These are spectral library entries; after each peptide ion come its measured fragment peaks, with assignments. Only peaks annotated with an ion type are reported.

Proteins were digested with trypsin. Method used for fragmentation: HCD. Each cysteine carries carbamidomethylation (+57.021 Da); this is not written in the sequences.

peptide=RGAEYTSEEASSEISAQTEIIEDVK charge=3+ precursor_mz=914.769
147.11 25 y1
199.07 24 int(SE-H2O)
217.08 23 int(SE)
246.18 25 y2
490.25 41 y4
512.22 82 b9++
547.74 39 b10++
603.33 38 y5
894.38 26 b8
946.50 44 y8
1023.44 100 b9
1094.48 80 b10
1145.60 43 y10
1181.52 32 b11
1232.64 34 y11
1345.74 25 y12
1397.58 88 b13
1510.64 25 b14
Chance of being right: 0.99

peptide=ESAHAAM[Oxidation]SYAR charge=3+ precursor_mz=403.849
158.09 11 y1-NH3
175.12 31 y1
209.10 7 int(AH)
223.11 13 int(SY-CO)
229.13 15 y2-NH3
246.16 82 y2
251.10 5 int(SY)
260.13 6 a3
275.12 13 b6-H2O++
407.17 51 b4-H2O
409.22 55 y3
429.71 5 y8-CH4SO++
461.72 4 y8++
478.20 90 b5-H2O
496.25 85 y4
549.24 100 b6-H2O
579.29 6 y5-CH4SO
650.29 24 b7-CH4SO
696.28 13 b7-H2O
785.36 6 y7
Chance of being right: 0.99

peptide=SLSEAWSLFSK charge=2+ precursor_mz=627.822
147.11 6 y1
159.09 9 Imm-W
173.13 100 a2
189.09 5 int(SE-CO)
199.07 1 int(SE-H2O)
201.12 29 b2
216.13 1 y2-H2O
217.08 13 int(SE)
234.14 12 y2
258.12 2 int(AW)
270.14 6 b3-H2O
288.12 8 int(SEA)
288.16 4 b3
345.16 1 int(AWS)
348.19 1 int(SLF)
381.21 17 y3
399.19 4 b4-H2O
458.24 2 int(AWSL)
470.22 7 b5-H2O
474.20 2 int(SEAW)
494.30 9 y4
581.33 23 y5
656.30 2 b6-H2O
767.41 23 y6
821.41 2 y7-NH3
838.44 27 y7
967.49 9 y8
1036.51 4 y9-H2O
1054.52 45 y9
Chance of being right: 0.99

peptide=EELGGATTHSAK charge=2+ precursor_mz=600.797
147.11 7 y1
171.11 5 int(LG)
218.15 5 y2
225.10 2 int(HS)
228.13 2 int(LGG)
231.10 44 a2
239.11 2 int(TH)
241.08 27 b2-H2O
259.09 65 b2
296.14 2 int(HSA)
305.18 17 y3
354.16 13 b3-H2O
372.18 1 b3
386.70 9 y8++
406.21 2 y9-H2O++
411.19 7 b4-H2O
415.21 19 y9++
424.23 3 y4-H2O
427.19 2 int(TTHS)
442.24 18 y4
462.74 2 y10-H2O++
468.21 13 b5-H2O
471.75 16 y10++
527.27 2 y11-H2O++
536.27 2 y11++
543.29 16 y5
591.79 14 parent-H2O++
644.33 25 y6
697.36 3 y7-H2O
715.37 16 y7
754.38 2 y8-H2O
772.39 32 y8
811.40 13 y9-H2O
829.41 100 y9
924.49 5 y10-H2O
942.50 39 y10
Chance of being right: 0.99

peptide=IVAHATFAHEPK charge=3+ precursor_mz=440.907
147.11 23 y1
181.11 30 int(AH-CO)
185.16 79 a2
209.10 82 int(AH)
213.16 20 b2
226.15 22 y2-H2O
239.11 7 int(HE-CO)
244.16 100 y2
249.10 7 int(HE-H2O)
255.64 7 y4++
267.11 23 int(HE)
280.14 18 int(AHA)
308.17 23 int(VAH)
338.14 14 int(AHE)
346.51 8 y9+++
346.84 9 y9+++ isotope
355.20 31 y3-H2O
370.19 4 y10+++
457.22 8 int(HATF)
485.21 11 int(FAHE)
519.26 38 y9++
554.78 20 y10++
555.28 22 y10++ isotope
581.31 15 y5
593.34 4 b6
604.32 12 y11++
728.37 12 y6
811.44 11 b8
829.42 32 y7
882.45 4 y8-H2O
900.45 52 y8
Chance of being right: 0.99

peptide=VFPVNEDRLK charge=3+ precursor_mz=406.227
147.11 54 y1
219.15 66 a2
247.14 8 b2
416.30 14 y3
485.77 38 y8++
531.33 7 y4
559.30 17 y9++
660.37 17 y5
757.38 25 y6-NH3
774.41 100 y6
873.48 43 y7
Chance of being right: 0.99